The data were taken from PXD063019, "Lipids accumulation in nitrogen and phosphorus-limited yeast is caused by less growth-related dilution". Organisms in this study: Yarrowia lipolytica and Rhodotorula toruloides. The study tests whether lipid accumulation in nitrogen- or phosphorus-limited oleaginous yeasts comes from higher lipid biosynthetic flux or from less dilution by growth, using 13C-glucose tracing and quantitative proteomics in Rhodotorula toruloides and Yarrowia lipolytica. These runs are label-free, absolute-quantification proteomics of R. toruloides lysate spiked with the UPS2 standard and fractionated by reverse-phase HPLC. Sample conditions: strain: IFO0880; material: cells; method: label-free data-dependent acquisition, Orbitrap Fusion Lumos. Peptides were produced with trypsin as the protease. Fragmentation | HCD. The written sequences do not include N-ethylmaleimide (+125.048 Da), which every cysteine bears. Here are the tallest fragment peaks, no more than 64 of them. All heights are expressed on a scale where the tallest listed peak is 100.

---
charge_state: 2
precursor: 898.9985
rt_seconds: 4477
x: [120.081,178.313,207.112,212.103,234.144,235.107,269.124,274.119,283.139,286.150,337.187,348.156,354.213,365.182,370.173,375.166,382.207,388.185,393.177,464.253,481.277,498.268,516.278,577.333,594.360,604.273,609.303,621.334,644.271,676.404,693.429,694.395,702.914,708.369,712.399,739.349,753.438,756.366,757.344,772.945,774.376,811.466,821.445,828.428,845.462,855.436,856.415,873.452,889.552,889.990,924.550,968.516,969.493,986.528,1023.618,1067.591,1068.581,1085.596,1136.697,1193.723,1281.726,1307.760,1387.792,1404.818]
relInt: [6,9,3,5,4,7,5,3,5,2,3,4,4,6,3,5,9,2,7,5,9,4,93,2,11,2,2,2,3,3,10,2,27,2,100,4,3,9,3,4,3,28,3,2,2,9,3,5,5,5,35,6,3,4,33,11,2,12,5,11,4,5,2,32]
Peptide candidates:
1) FSGTPNGLVLVPVPGQSK (confident, 99%)
PTMs: none; Calculated mass: 1795.9832 Da; Bond coverage: 12 of 17; Order not fixed by the main ion series: F1-S2, P12-V13, P14-Q16, S17-K18
Fragment annotation:
* 120.081 = imm(F)
* 207.112 = a2
* 212.103 = internal-PN
* 234.144 = y2
* 235.107 = b2
* 269.124 = internal-PNG
* 274.119 = b3-H2O
* 283.139 = internal-PGQ
* 365.182 = a4
* 370.173 = internal-GTPN
* 375.166 = b4-H2O
* 382.207 = internal-PNGL
* 393.177 = b4
* 481.277 = internal-PNGLV
* 498.268 = y5-H2O
* 516.278 = y5
* 594.360 = internal-PNGLVL
* 604.273 = b6
* 644.271 = b7-NH3
* 694.395 = y7-H2O
* 702.914 = y14++
* 712.399 = y7
* 753.438 = y15++
* 756.366 = b8-H2O
* 757.344 = b8-NH3
* 772.945 = y16-H2O++
* 774.376 = b8
* 811.466 = y8
* 855.436 = b9-H2O
* 856.415 = b9-NH3
* 873.452 = b9
* 889.990 = precursor-H2O++
* 924.550 = y9
* 968.516 = b10-H2O
* 969.493 = b10-NH3
* 986.528 = b10
* 1023.618 = y10
* 1067.591 = b11-H2O
* 1068.581 = b11-NH3
* 1085.596 = b11
* 1136.697 = y11
* 1193.723 = y12
* 1281.726 = b13
* 1307.760 = y13
* 1387.792 = y14-NH3
* 1404.818 = y14